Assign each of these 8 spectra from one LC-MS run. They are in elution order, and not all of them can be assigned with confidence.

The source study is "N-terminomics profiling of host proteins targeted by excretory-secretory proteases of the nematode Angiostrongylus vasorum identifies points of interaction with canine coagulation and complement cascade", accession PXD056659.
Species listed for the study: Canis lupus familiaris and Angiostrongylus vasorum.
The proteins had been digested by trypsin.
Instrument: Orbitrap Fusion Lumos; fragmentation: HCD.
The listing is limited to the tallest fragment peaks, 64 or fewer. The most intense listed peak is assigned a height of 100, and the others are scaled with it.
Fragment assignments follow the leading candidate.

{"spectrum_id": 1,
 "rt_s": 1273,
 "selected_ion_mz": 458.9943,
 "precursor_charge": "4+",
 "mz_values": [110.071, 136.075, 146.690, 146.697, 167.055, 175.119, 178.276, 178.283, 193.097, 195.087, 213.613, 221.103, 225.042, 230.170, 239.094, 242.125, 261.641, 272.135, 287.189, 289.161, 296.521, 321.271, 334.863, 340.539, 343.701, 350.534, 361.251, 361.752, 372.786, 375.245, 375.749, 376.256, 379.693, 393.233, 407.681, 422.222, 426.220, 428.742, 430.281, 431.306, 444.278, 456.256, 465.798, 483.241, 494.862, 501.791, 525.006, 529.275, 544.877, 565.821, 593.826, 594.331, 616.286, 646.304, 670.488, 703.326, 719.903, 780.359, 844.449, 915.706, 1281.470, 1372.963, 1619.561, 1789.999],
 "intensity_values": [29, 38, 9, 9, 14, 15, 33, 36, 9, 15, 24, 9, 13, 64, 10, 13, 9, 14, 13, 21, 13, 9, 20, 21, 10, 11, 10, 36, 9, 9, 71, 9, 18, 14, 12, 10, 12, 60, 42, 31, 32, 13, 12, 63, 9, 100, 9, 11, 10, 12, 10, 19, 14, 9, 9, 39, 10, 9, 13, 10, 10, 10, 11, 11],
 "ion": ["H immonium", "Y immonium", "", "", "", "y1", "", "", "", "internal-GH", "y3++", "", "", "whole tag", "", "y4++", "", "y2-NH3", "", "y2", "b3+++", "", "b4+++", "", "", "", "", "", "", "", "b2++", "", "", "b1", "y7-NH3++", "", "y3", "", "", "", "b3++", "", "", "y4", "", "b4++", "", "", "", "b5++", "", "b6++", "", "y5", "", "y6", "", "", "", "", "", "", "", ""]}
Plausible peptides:
1) [+229.1629]-YK[+229.1629]HDQGYGHNR, near certain

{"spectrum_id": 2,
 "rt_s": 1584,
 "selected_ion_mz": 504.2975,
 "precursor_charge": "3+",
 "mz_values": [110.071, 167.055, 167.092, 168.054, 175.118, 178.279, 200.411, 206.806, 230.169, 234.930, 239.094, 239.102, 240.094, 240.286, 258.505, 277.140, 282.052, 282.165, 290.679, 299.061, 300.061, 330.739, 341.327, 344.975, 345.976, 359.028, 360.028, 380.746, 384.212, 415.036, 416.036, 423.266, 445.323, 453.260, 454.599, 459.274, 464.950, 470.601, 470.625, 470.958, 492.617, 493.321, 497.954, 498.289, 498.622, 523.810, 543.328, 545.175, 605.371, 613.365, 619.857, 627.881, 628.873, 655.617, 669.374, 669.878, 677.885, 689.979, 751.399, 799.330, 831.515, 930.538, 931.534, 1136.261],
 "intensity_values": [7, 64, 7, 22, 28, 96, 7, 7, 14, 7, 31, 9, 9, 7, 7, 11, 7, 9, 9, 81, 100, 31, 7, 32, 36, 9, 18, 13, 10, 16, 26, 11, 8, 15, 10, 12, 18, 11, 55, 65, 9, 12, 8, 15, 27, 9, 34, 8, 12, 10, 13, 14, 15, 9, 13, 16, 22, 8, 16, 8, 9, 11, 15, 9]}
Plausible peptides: no confident match

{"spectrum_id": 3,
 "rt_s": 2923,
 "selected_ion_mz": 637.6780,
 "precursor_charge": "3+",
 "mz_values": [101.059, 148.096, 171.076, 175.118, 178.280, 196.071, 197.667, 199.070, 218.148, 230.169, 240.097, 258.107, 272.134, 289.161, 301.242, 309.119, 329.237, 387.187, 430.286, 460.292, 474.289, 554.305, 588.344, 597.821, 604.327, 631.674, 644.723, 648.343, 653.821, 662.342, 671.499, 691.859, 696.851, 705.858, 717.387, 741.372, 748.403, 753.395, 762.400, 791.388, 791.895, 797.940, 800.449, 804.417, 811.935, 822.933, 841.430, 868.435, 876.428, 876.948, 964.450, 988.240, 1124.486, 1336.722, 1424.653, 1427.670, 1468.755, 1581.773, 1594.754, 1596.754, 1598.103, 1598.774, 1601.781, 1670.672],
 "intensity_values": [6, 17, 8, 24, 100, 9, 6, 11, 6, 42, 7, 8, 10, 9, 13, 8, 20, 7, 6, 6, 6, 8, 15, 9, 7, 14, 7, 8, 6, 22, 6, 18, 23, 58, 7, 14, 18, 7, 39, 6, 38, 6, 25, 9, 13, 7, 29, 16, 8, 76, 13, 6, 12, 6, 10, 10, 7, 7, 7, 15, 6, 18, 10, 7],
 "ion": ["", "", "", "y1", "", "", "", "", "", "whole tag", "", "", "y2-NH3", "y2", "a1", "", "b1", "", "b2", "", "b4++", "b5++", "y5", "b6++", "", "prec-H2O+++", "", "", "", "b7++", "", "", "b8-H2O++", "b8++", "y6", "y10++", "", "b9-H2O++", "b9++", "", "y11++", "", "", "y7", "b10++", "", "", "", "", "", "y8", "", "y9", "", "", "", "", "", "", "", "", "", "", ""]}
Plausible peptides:
1) [+229.1629]-VTK[+229.1629]C[+57.0215]C[+57.0215]SESLVNR, near certain

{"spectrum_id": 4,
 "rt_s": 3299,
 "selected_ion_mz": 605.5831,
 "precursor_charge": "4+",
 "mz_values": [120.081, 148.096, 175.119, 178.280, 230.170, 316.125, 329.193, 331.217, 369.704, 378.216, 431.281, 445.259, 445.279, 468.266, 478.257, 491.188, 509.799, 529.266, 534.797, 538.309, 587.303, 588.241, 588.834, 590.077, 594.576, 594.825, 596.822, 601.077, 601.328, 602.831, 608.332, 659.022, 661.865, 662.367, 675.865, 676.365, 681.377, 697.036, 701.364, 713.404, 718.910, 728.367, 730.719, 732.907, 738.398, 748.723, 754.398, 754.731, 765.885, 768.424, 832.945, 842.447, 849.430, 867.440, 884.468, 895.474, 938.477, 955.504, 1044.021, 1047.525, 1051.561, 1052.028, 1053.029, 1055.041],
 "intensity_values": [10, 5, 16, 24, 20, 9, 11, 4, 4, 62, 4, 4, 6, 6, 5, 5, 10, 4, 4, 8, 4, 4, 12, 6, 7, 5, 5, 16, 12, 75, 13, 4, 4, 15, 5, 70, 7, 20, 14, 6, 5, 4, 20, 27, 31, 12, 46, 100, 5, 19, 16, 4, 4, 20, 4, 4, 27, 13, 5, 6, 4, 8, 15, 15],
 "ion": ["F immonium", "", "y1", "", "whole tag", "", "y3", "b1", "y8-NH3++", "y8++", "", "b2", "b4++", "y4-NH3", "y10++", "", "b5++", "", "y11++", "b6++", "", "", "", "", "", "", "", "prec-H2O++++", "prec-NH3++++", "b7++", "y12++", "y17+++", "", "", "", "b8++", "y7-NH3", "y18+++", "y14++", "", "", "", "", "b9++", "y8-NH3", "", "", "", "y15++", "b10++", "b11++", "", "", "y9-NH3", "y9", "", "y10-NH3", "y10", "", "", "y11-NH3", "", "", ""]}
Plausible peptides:
1) [+229.1629]-TNSK[+229.1629]EGEFIAEGGGVRGPR, near certain

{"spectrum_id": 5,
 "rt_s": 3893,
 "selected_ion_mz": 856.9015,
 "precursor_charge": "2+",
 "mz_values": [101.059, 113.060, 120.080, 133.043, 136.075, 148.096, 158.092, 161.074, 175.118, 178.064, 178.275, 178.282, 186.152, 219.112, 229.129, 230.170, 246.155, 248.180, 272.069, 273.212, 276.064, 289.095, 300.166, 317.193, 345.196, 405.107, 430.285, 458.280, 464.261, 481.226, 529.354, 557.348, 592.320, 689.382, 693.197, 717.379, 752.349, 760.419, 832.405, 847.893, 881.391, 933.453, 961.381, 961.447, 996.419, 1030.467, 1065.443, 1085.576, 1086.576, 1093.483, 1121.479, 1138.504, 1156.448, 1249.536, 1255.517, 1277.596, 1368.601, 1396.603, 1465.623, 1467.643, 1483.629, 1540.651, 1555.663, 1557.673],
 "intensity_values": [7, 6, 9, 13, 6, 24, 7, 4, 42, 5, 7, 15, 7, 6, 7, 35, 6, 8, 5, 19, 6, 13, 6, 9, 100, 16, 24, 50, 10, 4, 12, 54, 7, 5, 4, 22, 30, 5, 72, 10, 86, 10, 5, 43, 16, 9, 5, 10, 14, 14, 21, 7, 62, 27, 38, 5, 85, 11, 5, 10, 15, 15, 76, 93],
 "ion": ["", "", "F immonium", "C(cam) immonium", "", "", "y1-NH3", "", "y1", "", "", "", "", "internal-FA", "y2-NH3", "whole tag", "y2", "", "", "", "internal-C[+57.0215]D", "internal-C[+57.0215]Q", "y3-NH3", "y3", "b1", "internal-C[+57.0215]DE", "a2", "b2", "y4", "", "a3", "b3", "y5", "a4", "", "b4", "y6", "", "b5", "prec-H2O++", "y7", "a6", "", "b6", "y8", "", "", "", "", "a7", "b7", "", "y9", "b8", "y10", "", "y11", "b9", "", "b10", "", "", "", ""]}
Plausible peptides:
1) [+229.1629]-DLVC[+57.0215]DEC[+57.0215]QFAAR, near certain

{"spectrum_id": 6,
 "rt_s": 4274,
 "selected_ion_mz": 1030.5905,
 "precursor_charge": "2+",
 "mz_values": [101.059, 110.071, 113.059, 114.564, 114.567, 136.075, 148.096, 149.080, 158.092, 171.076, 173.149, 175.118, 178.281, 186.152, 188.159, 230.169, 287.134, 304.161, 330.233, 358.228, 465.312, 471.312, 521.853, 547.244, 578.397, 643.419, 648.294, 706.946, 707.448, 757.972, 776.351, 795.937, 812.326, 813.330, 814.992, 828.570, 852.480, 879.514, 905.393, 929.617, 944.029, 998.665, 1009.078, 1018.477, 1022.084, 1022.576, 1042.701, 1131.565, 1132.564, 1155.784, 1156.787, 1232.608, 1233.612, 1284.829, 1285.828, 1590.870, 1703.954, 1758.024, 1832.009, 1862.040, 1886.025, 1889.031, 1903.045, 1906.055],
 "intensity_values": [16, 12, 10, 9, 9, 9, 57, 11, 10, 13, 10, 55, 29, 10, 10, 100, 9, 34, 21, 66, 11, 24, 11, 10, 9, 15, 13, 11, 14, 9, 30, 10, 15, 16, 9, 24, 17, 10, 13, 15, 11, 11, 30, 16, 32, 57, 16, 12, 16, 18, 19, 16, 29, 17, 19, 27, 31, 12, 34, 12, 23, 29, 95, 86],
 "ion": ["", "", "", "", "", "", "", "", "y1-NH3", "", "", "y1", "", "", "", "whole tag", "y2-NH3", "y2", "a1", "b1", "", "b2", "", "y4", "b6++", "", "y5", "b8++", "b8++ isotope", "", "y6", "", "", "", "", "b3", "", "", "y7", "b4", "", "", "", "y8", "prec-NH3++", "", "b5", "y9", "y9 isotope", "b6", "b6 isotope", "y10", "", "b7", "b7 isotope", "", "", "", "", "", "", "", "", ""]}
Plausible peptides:
1) [+229.1629]-QIK[+229.1629]TLIEQTNEER, near certain

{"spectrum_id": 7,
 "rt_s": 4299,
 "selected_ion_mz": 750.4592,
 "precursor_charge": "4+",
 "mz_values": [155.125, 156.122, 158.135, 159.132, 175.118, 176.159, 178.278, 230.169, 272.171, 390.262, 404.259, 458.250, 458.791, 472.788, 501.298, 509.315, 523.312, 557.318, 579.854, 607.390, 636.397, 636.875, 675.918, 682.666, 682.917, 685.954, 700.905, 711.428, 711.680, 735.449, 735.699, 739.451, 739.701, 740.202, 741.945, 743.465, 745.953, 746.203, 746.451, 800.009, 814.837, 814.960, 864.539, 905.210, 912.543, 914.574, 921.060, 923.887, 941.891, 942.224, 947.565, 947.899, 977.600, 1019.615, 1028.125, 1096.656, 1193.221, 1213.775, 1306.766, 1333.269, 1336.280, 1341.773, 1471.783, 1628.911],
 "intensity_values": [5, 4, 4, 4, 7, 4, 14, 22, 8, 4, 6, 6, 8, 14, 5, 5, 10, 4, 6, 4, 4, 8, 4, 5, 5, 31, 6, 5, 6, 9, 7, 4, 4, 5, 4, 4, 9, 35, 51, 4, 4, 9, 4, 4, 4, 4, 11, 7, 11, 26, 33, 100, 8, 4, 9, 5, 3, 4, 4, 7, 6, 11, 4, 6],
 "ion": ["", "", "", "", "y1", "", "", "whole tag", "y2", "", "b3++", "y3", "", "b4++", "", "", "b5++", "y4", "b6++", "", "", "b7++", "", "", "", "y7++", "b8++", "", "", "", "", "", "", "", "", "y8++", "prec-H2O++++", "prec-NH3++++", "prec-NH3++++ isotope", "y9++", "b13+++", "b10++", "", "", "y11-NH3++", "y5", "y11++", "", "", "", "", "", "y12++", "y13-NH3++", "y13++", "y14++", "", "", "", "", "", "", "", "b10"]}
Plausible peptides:
1) [+229.1629]-GYK[+229.1629]HTLNQIDK[+229.1629]VK[+229.1629]VWPR, near certain

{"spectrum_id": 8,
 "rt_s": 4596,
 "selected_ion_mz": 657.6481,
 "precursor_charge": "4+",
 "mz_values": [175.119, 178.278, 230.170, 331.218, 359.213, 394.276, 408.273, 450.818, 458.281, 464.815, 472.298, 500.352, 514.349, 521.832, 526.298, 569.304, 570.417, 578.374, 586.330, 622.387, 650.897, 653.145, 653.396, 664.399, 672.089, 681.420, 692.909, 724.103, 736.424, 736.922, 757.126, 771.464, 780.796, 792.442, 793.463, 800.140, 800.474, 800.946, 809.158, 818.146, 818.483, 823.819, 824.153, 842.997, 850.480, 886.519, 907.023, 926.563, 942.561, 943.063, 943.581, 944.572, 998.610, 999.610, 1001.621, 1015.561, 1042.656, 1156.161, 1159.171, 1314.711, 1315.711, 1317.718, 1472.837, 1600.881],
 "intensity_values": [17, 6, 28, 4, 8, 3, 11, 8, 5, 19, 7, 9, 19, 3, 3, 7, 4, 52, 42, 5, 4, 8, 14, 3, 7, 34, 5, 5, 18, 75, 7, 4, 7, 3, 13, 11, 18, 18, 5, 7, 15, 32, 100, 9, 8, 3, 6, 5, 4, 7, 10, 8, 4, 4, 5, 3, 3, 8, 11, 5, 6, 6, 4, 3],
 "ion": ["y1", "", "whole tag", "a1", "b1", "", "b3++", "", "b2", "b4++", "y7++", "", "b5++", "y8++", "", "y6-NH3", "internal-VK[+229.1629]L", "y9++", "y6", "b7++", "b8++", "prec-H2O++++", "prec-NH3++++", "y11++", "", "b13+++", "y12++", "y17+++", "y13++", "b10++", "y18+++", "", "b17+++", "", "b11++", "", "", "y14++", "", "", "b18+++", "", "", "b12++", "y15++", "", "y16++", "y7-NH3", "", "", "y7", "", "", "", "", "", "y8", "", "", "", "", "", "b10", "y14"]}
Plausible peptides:
1) [+229.1629]-EVK[+229.1629]LVESGGDLVK[+229.1629]PGGSLR, toss-up
2) [+229.1629]-EVK[+229.1629]LVESGGDLVK[+229.1629]PGGSIR, toss-up